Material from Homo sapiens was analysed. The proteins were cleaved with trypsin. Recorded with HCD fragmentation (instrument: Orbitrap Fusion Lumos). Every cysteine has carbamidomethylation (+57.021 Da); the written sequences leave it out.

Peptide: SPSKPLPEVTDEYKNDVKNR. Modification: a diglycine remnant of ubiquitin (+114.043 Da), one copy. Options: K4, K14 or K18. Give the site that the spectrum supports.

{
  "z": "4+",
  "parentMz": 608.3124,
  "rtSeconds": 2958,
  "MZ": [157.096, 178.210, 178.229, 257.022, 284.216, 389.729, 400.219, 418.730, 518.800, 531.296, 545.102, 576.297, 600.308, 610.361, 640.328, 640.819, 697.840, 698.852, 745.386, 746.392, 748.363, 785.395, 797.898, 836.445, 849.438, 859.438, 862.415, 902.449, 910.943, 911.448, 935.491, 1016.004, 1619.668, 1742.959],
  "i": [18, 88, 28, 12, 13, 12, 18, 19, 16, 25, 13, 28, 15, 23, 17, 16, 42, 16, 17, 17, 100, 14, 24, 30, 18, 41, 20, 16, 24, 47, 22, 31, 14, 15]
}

Result: site K18, SPSKPLPEVTDEYKNDVK[GG]NR. Fits K18, not K14: y3 at 531.296 and y6 at 859.438. Take y11++ at 748.363, y6 at 859.438 and y16++ at 1016.004: this evidence fits K18 and not K4.

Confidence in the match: high
Peak identities:
mz,ion
157.096,a2
400.219,b4
418.730,b8++
531.296,y3
576.297,b11++
610.361,b6
640.328,y9++
640.819,b12++
697.840,y10++
745.386,y5
748.363,y11++
797.898,y12++
836.445,b8
859.438,y6
862.415,y13++
910.943,y14++
911.448,y14++ 13C
1016.004,y16++